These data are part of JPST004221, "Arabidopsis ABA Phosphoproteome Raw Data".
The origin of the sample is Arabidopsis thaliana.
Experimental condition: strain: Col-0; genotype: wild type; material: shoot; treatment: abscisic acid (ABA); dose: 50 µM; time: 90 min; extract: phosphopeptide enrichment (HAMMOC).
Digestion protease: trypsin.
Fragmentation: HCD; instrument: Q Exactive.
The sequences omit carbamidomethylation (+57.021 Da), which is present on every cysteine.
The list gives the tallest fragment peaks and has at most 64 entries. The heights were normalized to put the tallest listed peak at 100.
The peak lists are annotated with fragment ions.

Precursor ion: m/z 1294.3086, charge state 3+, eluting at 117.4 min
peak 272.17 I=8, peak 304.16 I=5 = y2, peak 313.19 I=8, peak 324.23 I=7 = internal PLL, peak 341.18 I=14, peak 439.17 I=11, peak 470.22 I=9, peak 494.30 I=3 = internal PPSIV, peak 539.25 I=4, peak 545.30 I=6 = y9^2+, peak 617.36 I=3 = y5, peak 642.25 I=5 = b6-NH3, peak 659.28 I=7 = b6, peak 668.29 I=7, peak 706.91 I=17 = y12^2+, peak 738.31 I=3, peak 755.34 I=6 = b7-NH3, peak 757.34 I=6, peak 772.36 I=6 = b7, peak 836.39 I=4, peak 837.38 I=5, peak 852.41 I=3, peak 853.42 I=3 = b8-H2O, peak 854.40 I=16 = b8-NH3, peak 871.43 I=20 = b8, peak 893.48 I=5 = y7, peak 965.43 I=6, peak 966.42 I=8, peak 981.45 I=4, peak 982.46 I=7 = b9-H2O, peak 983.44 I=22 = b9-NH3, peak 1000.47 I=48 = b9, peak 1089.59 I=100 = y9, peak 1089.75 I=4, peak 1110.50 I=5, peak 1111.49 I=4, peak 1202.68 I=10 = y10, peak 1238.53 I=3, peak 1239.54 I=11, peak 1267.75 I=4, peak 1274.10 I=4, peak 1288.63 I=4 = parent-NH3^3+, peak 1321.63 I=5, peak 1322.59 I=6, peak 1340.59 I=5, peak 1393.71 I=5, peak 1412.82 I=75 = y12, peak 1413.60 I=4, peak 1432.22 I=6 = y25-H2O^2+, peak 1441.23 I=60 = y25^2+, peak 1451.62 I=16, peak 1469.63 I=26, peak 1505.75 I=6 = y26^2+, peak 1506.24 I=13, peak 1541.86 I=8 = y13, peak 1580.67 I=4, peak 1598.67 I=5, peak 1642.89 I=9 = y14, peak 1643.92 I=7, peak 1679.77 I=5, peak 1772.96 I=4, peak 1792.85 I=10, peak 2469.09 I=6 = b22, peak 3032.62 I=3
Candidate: NNNSTQLVEPPSIVNDEEEETEPLLPVEFTLVER, probability 90%
Modified residues: none
Molecular formula: C168H266N42O63
Precursor mass error: +3.5 ppm
Bond coverage: 12 of 33